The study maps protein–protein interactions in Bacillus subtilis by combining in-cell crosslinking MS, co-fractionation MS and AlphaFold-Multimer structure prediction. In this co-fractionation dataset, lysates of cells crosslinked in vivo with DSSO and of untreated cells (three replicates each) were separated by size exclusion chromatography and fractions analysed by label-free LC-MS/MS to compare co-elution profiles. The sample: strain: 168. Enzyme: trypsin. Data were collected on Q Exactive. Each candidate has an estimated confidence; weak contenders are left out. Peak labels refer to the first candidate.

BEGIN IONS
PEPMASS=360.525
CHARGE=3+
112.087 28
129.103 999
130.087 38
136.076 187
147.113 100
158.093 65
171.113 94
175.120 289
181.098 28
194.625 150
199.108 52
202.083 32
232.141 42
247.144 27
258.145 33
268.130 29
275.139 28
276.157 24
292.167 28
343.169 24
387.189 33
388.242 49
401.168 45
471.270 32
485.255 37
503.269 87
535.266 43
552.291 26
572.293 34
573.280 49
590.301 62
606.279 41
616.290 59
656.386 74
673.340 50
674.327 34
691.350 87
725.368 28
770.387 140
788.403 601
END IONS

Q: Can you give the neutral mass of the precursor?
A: 1078.553 Da, i.e. (m/z − 1.00728) × 3.

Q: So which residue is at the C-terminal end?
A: Arginine (R)

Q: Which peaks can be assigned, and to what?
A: 175.120 is y1+, 388.242 is y3+, 194.625 is y3++, 503.269 is y4+, 590.301 is y5+, 691.350 is y6+, 788.403 is y7+, 292.167 is b2+, 158.093 is y1-NH3+, 485.255 is y4-H2O+, 572.293 is y5-H2O+, 573.280 is y5-NH3+, 673.340 is y6-H2O+, 770.387 is y7-H2O+, 275.139 is b2-NH3+, 171.113 is internal PT-CO, 181.098 is internal PT-H2O, 199.108 is internal PT, 401.168 is internal PTSN[Deamidated], 112.087 is imm. R-NH3, 136.076 is imm. Y

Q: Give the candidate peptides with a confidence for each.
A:
#1 YKPTSN[Deamidated]GRR (secure, 99%)